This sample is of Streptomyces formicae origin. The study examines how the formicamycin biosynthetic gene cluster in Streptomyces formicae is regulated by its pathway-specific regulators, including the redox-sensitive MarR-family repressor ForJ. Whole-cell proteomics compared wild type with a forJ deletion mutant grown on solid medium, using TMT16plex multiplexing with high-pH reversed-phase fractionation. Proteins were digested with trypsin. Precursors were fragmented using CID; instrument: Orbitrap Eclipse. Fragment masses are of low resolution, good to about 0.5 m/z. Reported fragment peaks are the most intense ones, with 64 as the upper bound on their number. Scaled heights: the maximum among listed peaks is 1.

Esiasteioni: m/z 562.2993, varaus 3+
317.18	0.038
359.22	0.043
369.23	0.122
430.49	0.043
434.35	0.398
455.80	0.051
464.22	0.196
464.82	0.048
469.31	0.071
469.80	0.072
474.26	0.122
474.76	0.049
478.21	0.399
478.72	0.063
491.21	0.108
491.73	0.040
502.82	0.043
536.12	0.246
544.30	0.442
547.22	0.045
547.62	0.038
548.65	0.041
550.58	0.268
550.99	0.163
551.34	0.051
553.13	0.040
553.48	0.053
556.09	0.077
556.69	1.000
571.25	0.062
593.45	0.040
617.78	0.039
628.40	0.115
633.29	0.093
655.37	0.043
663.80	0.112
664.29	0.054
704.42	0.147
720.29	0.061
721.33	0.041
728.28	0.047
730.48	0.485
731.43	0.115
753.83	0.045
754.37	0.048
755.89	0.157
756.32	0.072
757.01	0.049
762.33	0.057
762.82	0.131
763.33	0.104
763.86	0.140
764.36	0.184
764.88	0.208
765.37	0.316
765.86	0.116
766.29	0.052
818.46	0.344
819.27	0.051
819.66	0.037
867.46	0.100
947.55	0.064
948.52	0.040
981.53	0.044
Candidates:
* (tmtpro)-EQAANHWNAIAR [very high]
Modified residues: a TMTpro tag on the N-terminus; Chemical formula: C67[13C]7H114N22[15N]2O21; Precursor error: -0.3 ppm; Cleavages seen: 8 of 11; Protein match: Uncharacterized protein (KY5_3558c, A0A291QAN4); Species: Streptomyces formicae; Measured neutral mass: 1683.876 Da
What each peak is: 359.22 [y3] | 434.35 [y7++ or b1] | 478.21 [b6++] | 491.21 [y8++] | 544.30 [y5] | 556.69 [p-H2O+++] | 628.40 [b8++] | 633.29 [b3] | 663.80 [b9++] | 704.42 [b4] | 730.48 [y6] | 731.43 [y6 isotope] | 755.89 [b11++] | 818.46 [b5] | 819.27 [b5 isotope] | 867.46 [y7] | 981.53 [y8]